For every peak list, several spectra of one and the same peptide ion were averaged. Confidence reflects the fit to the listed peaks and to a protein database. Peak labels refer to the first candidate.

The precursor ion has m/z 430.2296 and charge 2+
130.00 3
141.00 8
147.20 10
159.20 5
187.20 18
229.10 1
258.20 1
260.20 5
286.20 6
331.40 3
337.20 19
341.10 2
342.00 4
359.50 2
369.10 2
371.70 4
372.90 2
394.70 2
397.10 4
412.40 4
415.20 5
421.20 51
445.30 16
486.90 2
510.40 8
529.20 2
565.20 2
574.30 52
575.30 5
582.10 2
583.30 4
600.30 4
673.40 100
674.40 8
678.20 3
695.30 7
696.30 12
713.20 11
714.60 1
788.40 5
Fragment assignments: 147.20 y1 | 159.20 a2 | 187.20 b2 | 258.20 a3 | 260.20 y2 | 286.20 b3 | 331.40 y3 | 337.20 y6(2+) | 394.70 y7(2+) | 397.10 b4-H2O | 415.20 b4 | 421.20 parent-H2O(2+) | 445.30 y4 | 529.20 b5 | 574.30 y5 | 575.30 y5+i | 583.30 b6-NH3 | 600.30 b6 | 673.40 y6 | 674.40 y6+i | 695.30 b7-H2O | 696.30 b7-NH3 | 788.40 y7
Top hit: ADVENAIK
Estimated confidence: 99%
Mods: none; Chemical formula: C36H62N10O14; Calculated monoisotopic mass: 858.4447 Da; Share of listed intensity explained: 85%; Protein's organism: Schizosaccharomyces pombe; Stretches of unproven order: none

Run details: The sample is from Schizosaccharomyces pombe. Fragmentation was carried out by CID. Fragment masses are of low resolution, good to about 0.5 m/z.